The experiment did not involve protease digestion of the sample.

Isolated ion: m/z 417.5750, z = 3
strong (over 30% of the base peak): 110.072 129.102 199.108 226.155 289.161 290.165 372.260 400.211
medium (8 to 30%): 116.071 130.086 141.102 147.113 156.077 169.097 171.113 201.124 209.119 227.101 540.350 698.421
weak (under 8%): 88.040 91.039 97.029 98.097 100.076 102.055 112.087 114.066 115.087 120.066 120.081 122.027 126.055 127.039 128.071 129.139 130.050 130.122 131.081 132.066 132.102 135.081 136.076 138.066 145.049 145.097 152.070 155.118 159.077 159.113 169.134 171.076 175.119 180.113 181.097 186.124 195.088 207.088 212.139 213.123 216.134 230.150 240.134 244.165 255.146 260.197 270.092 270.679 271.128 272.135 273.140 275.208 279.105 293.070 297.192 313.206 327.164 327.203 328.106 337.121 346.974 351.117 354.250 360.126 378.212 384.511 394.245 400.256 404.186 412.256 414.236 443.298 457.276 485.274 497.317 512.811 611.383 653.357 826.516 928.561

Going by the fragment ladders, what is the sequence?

Given a precursor m/z of 417.5750 and a charge of 3+, the neutral mass equals 1249.703 Da.

y series, read from the C-terminus, beginning at water plus a proton (19.018):
y1 147.113: +128.095 = K
y2 275.208: +128.095 = K
y3 372.260: +97.052 = P
y4 443.298: +71.038 = A
y5 540.350: +97.052 = P
y6 611.383: +71.033 = A
y7 698.421: +87.038 = S
y8 826.516: +128.095 = K
Remaining mass between the last y ion and MH+: 424.19 = a gap, not read here

These singly charged ions give only part of the sequence: [gap 424.19]KSAPAPKK.

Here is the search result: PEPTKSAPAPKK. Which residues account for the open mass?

PEPT accounts for the 424.19 gap (calc. 424.196).
Its calculated mass is 1249.703 Da, and the precursor gives 1249.703.

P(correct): 99%
Peaks accounted for: 102.06 immonium E, 129.10 y1-H2O, 130.09 y1-NH3, 147.11 y1, 199.11 a2, 227.10 b2, 240.13 int. APA, 270.68 y5 2+, 275.21 y2, 297.19 int. APK, 327.16 int. SAPA, 327.20 int. PTK, 354.25 y3-H2O, 372.26 y3, 394.25 int. PAPK, 414.24 int. PTKS, 443.30 y4, 485.27 int. PTKSA, 512.81 y10 2+, 540.35 y5, 611.38 y6, 698.42 y7, 826.52 y8